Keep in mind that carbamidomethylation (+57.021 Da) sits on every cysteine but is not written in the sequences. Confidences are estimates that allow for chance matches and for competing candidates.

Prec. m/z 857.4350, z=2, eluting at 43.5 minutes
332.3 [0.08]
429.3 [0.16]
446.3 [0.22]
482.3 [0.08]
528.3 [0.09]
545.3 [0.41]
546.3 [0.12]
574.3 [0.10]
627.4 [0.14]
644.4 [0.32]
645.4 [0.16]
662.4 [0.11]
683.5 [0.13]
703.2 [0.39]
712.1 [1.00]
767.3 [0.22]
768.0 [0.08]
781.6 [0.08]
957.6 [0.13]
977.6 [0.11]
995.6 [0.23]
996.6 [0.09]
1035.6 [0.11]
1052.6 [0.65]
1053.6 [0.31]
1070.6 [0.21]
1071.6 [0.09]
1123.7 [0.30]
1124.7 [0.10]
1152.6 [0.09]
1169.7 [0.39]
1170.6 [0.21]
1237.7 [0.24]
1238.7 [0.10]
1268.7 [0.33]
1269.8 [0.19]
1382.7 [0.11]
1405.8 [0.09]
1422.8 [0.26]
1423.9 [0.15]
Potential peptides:
1) YQGGANAGHTLVVNGQK	99%
PTMs: none
Molecular formula: C73H116N24O24
Theoretical neutral mass: 1712.8594 Da
Share of listed intensity explained: 91%
Bond coverage: 11 of 16
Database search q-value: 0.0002
Species: Bdellovibrio bacteriovorus
Neutral mass: 1712.855 Da
Fragment annotation: y3 = 332.3 | y4 = 446.3 | y5-NH3 = 528.3 | y5 = 545.3 | y5 isotope = 546.3 | b6-NH3 = 574.3 | y6-NH3 = 627.4 | y6 = 644.4 | b7 = 662.4 | y14++ = 683.5 | y15-H2O++ = 703.2 | y15++ = 712.1 | b10 = 957.6 | y9-H2O = 977.6 | y9 = 995.6 | y9 isotope = 996.6 | y10-NH3 = 1035.6 | y10 = 1052.6 | y10 isotope = 1053.6 | b11 = 1070.6 | b11 isotope = 1071.6 | y11 = 1123.7 | y11 isotope = 1124.7 | b12-NH3 = 1152.6 | b12 = 1169.7 | b12 isotope = 1170.6 | y12 = 1237.7 | y12 isotope = 1238.7 | b13 = 1268.7 | b13 isotope = 1269.8 | b14 = 1382.7 | y15-NH3 = 1405.8 | y15 = 1422.8 | y15 isotope = 1423.9

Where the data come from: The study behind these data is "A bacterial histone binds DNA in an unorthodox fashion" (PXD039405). The sample: organism: Bdellovibrio bacteriovorus; material: cells; extract: sucrose gradient top fraction (soluble cytosolic proteins); method: LTQ Orbitrap Velos, CID, 120 min stepped gradient. Digestion: trypsin. Fragmentation mode: CID. Fragment masses are of low resolution, good to about 0.5 m/z.